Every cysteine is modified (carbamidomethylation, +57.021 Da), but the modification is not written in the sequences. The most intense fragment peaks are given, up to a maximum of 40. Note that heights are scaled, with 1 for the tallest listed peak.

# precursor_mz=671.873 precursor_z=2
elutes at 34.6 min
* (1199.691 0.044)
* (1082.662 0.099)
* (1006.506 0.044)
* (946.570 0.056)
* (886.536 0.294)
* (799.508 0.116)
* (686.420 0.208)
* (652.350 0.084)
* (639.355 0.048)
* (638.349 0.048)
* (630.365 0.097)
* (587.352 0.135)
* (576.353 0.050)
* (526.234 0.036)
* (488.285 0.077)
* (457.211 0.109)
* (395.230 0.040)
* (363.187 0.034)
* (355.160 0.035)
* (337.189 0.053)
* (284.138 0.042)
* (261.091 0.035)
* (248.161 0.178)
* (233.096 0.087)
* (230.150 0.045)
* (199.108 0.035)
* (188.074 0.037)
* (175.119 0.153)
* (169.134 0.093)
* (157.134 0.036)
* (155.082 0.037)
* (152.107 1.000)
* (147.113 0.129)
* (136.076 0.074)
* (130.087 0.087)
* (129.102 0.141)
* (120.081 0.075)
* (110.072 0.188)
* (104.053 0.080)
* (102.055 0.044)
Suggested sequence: MEK[Crotonyl]SIVVAIER 0.99
Modified residues: crotonylation on K3 | Elemental formula: C59H103N15O18S | Theoretical neutral mass: 1341.7326 Da | Protein's organism: Escherichia coli | Order not fixed by the main ion series: M1-E2, A8-E10
Peak identities:
mz,ion
175.12,y1 +R
488.29,y4 +AIE
587.35,y5 +V
686.42,y6 +V
799.51,y7 +I
886.54,y8 +S
1082.66,y9 +K[Crotonyl]
261.09,b2 +ME
457.21,b3 +K[Crotonyl]
526.23,b4-H2O
233.10,a2
102.06,immonium E
104.05,immonium M

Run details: This one is from Escherichia coli. Recorded for this sample: material: whole-cell protein; genotype: wild type; extract: crotonyl-lysine peptide enrichment. Proteins were proteolysed with trypsin. Acquisition: HCD on Q Exactive.